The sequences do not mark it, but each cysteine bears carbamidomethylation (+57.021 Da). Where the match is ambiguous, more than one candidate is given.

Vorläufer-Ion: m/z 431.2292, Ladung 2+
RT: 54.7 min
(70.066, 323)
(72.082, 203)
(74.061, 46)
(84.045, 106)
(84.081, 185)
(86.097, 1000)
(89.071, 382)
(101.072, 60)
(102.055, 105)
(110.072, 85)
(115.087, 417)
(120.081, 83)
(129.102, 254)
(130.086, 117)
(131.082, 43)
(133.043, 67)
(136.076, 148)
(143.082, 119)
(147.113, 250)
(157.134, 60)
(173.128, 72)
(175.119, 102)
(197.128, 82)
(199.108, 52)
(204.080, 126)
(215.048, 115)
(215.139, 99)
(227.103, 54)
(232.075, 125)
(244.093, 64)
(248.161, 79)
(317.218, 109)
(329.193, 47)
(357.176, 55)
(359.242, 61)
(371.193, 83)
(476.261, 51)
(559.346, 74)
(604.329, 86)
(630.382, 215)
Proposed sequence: ACAELGIK - 0.99
Modifications: only the fixed ones | Formula: C36H64N10O12S | Calculated mass: 860.4426 Da | Intensity explained: 49% | Bond coverage: 4 of 7 | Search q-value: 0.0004 | Order not fixed by the main ion series: A1-C2, E4-L5, G6-I7
Peak assignments: 84.05 imm. E-H2O; 84.08 imm. K-NH3; 86.10 imm. L/I; 102.06 imm. E; 129.10 y1-H2O; 130.09 y1-NH3; 133.04 imm. C(cam); 147.11 y1; 204.08 a2; 232.08 b2; 317.22 y3; 371.19 int. AELG; 559.35 y5; 630.38 y6

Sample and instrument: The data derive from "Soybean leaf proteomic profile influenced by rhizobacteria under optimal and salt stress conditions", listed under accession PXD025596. Species sampled: Glycine max. The sample: material: leaf; setting: growth chamber, vermiculite; time: 28 days after planting. The protein sample was treated with trypsin for digestion. The data come from Q Exactive HF.